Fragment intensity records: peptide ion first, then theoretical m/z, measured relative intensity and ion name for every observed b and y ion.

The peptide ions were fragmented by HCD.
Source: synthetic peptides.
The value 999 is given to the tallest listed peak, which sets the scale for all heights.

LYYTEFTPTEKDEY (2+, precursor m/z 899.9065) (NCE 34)
m/z 182.081: 133 = y1, m/z 277.155: 999 = b2, m/z 426.151: 15 = y3, m/z 440.218: 104 = b3, m/z 441.198: 24 = y7++, m/z 554.246: 447 = y4, m/z 670.308: 28 = b5, m/z 683.288: 167 = y5
m/z 784.336: 73 = y6, m/z 817.377: 8 = b6, m/z 881.389: 705 = y7, m/z 918.424: 7 = b7, m/z 982.436: 185 = y8, m/z 1129.505: 75 = y9, m/z 1258.547: 40 = y10, m/z 1359.595: 87 = y11
m/z 1488.689: 13 = b12, m/z 1522.658: 58 = y12

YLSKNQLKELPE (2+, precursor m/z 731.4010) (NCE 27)
m/z 245.113: 999 = y2, m/z 277.155: 62 = b2, m/z 358.197: 69 = y3, m/z 364.187: 16 = b3, m/z 492.282: 12 = b4, m/z 549.811: 27 = y9++, m/z 552.806: 63 = b9++, m/z 593.327: 108 = y10++
m/z 606.325: 19 = b5, m/z 609.348: 180 = b10++, m/z 615.335: 53 = y5, m/z 649.869: 18 = y11++, m/z 657.874: 61 = b11++, m/z 728.419: 28 = y6, m/z 734.383: 27 = b6, m/z 847.467: 62 = b7
m/z 856.477: 18 = y7, m/z 970.520: 51 = y8, m/z 975.562: 35 = b8, m/z 1098.615: 19 = y9, m/z 1104.605: 68 = b9, m/z 1185.647: 57 = y10, m/z 1217.689: 677 = b10

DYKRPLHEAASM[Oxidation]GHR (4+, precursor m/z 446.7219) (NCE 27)
m/z 156.593: 61 = y2++, m/z 175.119: 421 = y1, m/z 185.103: 98 = y3++, m/z 258.621: 176 = y4++, m/z 279.098: 60 = b2, m/z 302.137: 187 = y5++, m/z 312.178: 180 = y2, m/z 337.656: 100 = y6++
m/z 337.819: 88 = y9+++, m/z 347.182: 79 = b8+++, m/z 369.199: 999 = y3, m/z 370.861: 267 = b9+++, m/z 373.174: 79 = y7++, m/z 387.219: 58 = b6++, m/z 394.540: 102 = b10+++, m/z 423.551: 110 = b11+++
m/z 437.695: 117 = y8++, m/z 455.748: 558 = b7++, m/z 459.898: 128 = y12+++, m/z 502.597: 699 = y13+++, m/z 506.225: 61 = y9++, m/z 516.235: 143 = y4, m/z 520.270: 370 = b8++, m/z 537.256: 102 = b14+++
m/z 555.788: 532 = b9++, m/z 556.951: 128 = y14+++, m/z 591.307: 651 = b10++, m/z 603.267: 180 = y5, m/z 611.293: 66 = y11++, m/z 634.823: 436 = b11++, m/z 674.304: 88 = y6, m/z 745.341: 64 = y7
m/z 773.430: 46 = b6

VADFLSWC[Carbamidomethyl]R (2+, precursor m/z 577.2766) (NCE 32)
m/z 171.113: 363 = b2, m/z 175.119: 111 = y1, m/z 286.140: 478 = b3, m/z 335.150: 97 = y2, m/z 361.176: 5 = y5++, m/z 433.208: 47 = b4, m/z 521.229: 199 = y3, m/z 546.292: 16 = b5
m/z 608.261: 999 = y4, m/z 633.324: 6 = b6, m/z 721.345: 578 = y5, m/z 868.413: 379 = y6, m/z 983.440: 781 = y7, m/z 1054.477: 314 = y8

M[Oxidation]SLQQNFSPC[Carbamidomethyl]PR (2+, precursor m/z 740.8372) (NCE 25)
m/z 175.119: 26 = y1, m/z 235.075: 430 = b2, m/z 272.172: 284 = y2, m/z 348.159: 515 = b3, m/z 432.202: 74 = y3, m/z 476.217: 275 = b4, m/z 503.232: 25 = y8++, m/z 529.255: 986 = y4
m/z 567.261: 70 = y9++, m/z 604.276: 165 = b5, m/z 616.287: 999 = y5, m/z 623.803: 158 = y10++, m/z 667.320: 9 = y11++, m/z 718.319: 124 = b6, m/z 763.356: 450 = y6, m/z 865.387: 178 = b7
m/z 877.398: 676 = y7, m/z 952.419: 151 = b8, m/z 1005.457: 816 = y8, m/z 1133.516: 664 = y9, m/z 1209.503: 58 = b10, m/z 1246.600: 146 = y10, m/z 1333.632: 66 = y11

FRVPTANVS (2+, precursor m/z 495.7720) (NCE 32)
m/z 106.050: 42 = y1, m/z 205.118: 63 = y2, m/z 250.653: 5 = b4++, m/z 301.176: 12 = b5++, m/z 304.177: 50 = b2, m/z 319.161: 3 = y3, m/z 336.695: 16 = b6++, m/z 393.716: 87 = b7++
m/z 403.245: 58 = b3, m/z 443.251: 54 = b8++, m/z 500.298: 6 = b4, m/z 601.346: 114 = b5, m/z 672.383: 221 = b6, m/z 687.367: 6 = y7, m/z 786.426: 999 = b7, m/z 885.494: 24 = b8

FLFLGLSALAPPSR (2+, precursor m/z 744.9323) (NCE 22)
m/z 175.119: 11 = y1, m/z 261.160: 76 = b2, m/z 359.204: 17 = y3, m/z 408.228: 122 = b3, m/z 456.257: 999 = y4, m/z 521.312: 54 = b4, m/z 527.294: 230 = y5, m/z 541.322: 10 = y11++
m/z 578.334: 48 = b5, m/z 614.856: 59 = y12++, m/z 640.378: 135 = y6, m/z 691.418: 84 = b6, m/z 711.415: 115 = y7, m/z 778.450: 42 = b7, m/z 798.447: 186 = y8, m/z 849.487: 76 = b8
m/z 911.531: 55 = y9, m/z 962.571: 110 = b9, m/z 968.552: 202 = y10, m/z 1033.608: 300 = b10, m/z 1081.636: 63 = y11, m/z 1228.705: 44 = y12

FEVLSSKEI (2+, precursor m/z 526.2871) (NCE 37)
m/z 132.102: 46 = y1, m/z 261.145: 11 = y2, m/z 277.118: 999 = b2, m/z 376.187: 115 = b3, m/z 388.232: 9 = y7++, m/z 389.239: 145 = y3, m/z 476.271: 98 = y4, m/z 563.304: 214 = y5
m/z 676.388: 123 = y6, m/z 775.456: 89 = y7, m/z 904.499: 23 = y8, m/z 920.472: 8 = b8

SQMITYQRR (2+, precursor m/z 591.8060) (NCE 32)
m/z 175.119: 399 = y1, m/z 216.098: 999 = b2, m/z 311.675: 18 = y4++, m/z 331.220: 26 = y2, m/z 347.138: 380 = b3, m/z 362.198: 49 = y5++, m/z 418.741: 47 = y6++, m/z 459.279: 28 = y3
m/z 460.222: 36 = b4, m/z 484.261: 138 = y7++, m/z 548.290: 94 = y8++, m/z 561.270: 30 = b5, m/z 622.342: 49 = y4, m/z 723.390: 144 = y5, m/z 836.474: 65 = y6, m/z 967.514: 94 = y7
m/z 1008.493: 119 = b8